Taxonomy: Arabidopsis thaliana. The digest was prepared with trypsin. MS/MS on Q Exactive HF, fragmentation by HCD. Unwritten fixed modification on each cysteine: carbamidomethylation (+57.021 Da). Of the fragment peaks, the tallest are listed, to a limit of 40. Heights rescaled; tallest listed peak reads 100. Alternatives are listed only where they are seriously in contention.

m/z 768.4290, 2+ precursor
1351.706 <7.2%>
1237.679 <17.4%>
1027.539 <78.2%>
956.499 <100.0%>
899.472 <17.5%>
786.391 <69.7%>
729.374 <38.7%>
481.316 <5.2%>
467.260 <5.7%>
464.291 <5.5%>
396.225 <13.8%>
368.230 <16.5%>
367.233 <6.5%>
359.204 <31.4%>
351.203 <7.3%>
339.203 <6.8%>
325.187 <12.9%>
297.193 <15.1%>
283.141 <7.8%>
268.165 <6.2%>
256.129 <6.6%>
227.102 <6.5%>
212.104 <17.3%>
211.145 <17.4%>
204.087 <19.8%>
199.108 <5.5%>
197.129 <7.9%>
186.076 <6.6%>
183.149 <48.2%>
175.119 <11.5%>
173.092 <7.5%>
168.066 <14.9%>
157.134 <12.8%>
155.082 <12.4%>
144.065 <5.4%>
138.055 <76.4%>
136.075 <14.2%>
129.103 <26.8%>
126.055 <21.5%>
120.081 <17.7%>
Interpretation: ALGGPIAGLGPCLPSR (0.90)
Mods: only the fixed ones
Calculated mass: 1534.8290 Da
Error: +9.4 ppm
Share of listed intensity explained: 65%
Organism: Arabidopsis thaliana
Measured neutral mass: 1534.843 Da
Specificity: one end was not made by the enzyme
Stretches of unproven order: A1-L2, P11-L13, P14-S15
Annotation:
ion	m/z
y9	956.499
y10	1027.539
y7	786.391
internal PI-CO	183.149
y6	729.374
y3	359.204
y8	899.472
internal PI	211.145
y12	1237.679
internal GGP	212.104
a5	368.230
b5	396.225
internal LGGP	325.187
a2	157.134
internal GP	155.082
y1	175.119
y14	1351.706
internal GPIA	339.203
internal GPI	268.165